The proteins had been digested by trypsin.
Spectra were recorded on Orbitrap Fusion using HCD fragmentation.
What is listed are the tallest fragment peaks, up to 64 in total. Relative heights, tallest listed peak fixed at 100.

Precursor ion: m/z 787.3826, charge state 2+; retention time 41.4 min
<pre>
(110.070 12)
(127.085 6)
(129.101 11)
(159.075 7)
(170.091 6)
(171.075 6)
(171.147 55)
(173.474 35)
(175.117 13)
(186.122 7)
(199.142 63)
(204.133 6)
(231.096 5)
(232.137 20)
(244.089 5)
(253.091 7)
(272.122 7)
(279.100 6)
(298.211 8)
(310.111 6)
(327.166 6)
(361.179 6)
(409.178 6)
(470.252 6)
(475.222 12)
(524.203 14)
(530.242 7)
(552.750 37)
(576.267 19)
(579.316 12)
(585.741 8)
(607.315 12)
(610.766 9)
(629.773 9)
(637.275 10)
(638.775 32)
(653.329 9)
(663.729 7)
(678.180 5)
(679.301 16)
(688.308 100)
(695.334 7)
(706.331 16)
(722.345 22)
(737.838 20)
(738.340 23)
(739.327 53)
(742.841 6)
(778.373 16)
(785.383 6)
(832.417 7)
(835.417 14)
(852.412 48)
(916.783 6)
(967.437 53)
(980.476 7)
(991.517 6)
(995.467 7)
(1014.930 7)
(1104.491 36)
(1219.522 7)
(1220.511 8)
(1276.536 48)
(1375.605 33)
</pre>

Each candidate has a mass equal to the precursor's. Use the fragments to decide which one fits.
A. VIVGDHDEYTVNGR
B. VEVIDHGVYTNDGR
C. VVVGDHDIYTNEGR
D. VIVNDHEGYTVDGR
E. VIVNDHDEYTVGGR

Select C (VVVGDHDIYTNEGR).

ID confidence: 0.99
Peak labels: 175.117 is y1+, 232.137 is y2+, 361.179 is y3+, 475.222 is y4+, 576.267 is y5+, 739.327 is y6+, 852.412 is y7+, 967.437 is y8+, 1104.491 is y9+, 552.750 is y9++, 1219.522 is y10+, 1276.536 is y11+, 638.775 is y11++, 1375.605 is y12+, 688.308 is y12++, 737.838 is y13++, 199.142 is b2+, 298.211 is b3+, 470.252 is b5+, 607.315 is b6+, 722.345 is b7+, 835.417 is b8+, 629.773 is y11-H2O++, 679.301 is y12-H2O++, 980.476 is b9-H2O+, 171.147 is a2+, 579.316 is a6+, 778.373 is p-H2O++, 244.089 is internal NE, 253.091 is internal DH, 272.122 is internal VGD, 310.111 is internal GDH, 409.178 is internal VGDH, 110.070 is Imm-H, 738.340 is y13++ 13C